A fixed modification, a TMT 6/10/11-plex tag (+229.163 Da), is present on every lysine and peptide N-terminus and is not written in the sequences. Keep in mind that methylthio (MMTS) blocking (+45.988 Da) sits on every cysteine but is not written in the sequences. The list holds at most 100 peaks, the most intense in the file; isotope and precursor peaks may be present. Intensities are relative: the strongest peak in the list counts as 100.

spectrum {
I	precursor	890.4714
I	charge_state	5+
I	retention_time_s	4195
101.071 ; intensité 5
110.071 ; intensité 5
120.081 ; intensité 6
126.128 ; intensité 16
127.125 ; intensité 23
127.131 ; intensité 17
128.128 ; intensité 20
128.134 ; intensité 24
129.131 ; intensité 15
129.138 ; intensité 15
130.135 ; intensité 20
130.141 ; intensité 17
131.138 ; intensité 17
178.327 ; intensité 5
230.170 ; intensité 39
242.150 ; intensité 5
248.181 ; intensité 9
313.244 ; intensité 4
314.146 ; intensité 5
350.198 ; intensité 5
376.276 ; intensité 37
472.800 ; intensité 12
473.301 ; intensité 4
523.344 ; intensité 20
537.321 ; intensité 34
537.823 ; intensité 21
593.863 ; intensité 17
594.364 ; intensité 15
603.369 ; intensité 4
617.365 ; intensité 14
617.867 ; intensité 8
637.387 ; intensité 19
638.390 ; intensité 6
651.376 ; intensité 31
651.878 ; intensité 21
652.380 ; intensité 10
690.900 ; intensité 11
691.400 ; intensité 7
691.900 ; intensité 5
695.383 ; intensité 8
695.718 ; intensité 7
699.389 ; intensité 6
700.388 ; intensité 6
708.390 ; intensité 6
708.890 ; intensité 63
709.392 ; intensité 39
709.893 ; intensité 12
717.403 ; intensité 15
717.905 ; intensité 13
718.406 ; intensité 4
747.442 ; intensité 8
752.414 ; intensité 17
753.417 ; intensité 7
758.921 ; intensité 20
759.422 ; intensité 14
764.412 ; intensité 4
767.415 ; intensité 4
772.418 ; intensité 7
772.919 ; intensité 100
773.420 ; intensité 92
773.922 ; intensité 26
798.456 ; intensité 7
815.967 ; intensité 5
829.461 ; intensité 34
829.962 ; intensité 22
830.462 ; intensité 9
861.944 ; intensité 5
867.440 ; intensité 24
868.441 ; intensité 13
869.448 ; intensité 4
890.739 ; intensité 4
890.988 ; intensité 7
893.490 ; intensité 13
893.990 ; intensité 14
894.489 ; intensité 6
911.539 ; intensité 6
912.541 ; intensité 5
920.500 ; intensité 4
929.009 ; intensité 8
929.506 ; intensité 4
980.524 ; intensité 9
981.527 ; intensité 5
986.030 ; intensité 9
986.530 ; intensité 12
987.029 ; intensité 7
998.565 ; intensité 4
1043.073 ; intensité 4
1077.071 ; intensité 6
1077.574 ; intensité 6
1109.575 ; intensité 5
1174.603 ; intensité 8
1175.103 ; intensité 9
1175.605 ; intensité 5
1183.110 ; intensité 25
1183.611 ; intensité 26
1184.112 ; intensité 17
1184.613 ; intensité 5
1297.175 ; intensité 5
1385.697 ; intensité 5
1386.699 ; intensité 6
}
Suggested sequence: KAGTQELDDQIQANLPDEKVLSEEEIDDNFK
Reliability: probable
Modified residues: only the fixed ones | Formula: C182[13C]16H319N43[15N]4O67 | Calculated monoisotopic mass: 4447.3418 Da | Bonds covered: 19 of 30 | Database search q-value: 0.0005 | Protein match: Calpain-1 catalytic subunit (Capn1, O35350) | Protein's organism: Mus musculus | Order taken from the database: K1-Q5, P16-D17, E18-E24
Explained peaks: 376.276 [y1] | 523.344 [y2] | 637.387 [y3] | 752.414 [y4] | 867.440 [y5] | 980.524 [y6] | 1109.575 [y7] | 1077.071 [y14++] | 1183.110 [y16++] | 472.800 [b5++] | 537.321 [b6++] | 593.863 [b7++] | 651.376 [b8++] | 708.890 [b9++] | 772.919 [b10++] | 829.461 [b11++] | 893.490 [b12++] | 929.009 [b13++] | 986.030 [b14++] | 1174.603 [y16-NH3++] | 764.412 [b10-NH3++] | 920.500 [b13-NH3++] | 242.150 [internal QI] | 314.146 [internal QAN] | 699.389 [internal PDEK] | 798.456 [internal PDEKV] | 911.539 [internal PDEKVL] | 101.071 [immonium Q] | 120.081 [immonium F] | 230.170 [cleaved tag] | 126.128 [tag reporter] | 127.125 [tag reporter] | 127.131 [tag reporter] | 128.128 [tag reporter] | 128.134 [tag reporter] | 129.131 [tag reporter] | 129.138 [tag reporter] | 130.135 [tag reporter] | 130.141 [tag reporter] | 131.138 [tag reporter] | 473.301 [b5++ iso1] | 537.823 [b6++ iso1] | 594.364 [b7++ iso1] | 638.390 [y3 iso1] | 651.878 [b8++ iso1] | 652.380 [b8++ iso2] | 700.388 [internal PDEK iso1] | 709.392 [b9++ iso1] | 709.893 [b9++ iso2] | 753.417 [y4 iso1] | 773.420 [b10++ iso1] | 773.922 [b10++ iso2] | 829.962 [b11++ iso1] | 830.462 [b11++ iso2] | 868.441 [y5 iso1] | 869.448 [y5 iso2] | 893.990 [b12++ iso1] | 894.489 [b12++ iso2] | 912.541 [internal PDEKVL iso1] | 929.506 [b13++ iso1] | 981.527 [y6 iso1] | 986.530 [b14++ iso1] | 987.029 [b14++ iso2] | 1077.574 [y14++ iso1] | 1175.103 [y16-NH3++ iso1] | 1175.605 [y16-NH3++ iso2] | 1183.611 [y16++ iso1] | 1184.112 [y16++ iso2] | 1184.613 [y16++ iso3]

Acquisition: The sample material stems from Mus musculus. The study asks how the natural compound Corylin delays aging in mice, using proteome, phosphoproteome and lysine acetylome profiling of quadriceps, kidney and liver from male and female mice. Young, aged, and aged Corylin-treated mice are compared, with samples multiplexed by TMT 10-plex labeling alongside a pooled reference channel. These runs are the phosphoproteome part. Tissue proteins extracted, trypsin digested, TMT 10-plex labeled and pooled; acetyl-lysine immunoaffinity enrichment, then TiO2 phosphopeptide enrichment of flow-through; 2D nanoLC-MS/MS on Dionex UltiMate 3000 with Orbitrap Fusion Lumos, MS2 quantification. Sample details: strain: C57BL/6J; material: quadriceps muscle; extract: TiO2 phosphopeptide enrichment (acetyl-lysine flow-through); sex: male; mixed groups: young, aged, aged + Corylin, pooled reference. Digestion was done with trypsin. The instrument in this experiment was Orbitrap Fusion Lumos.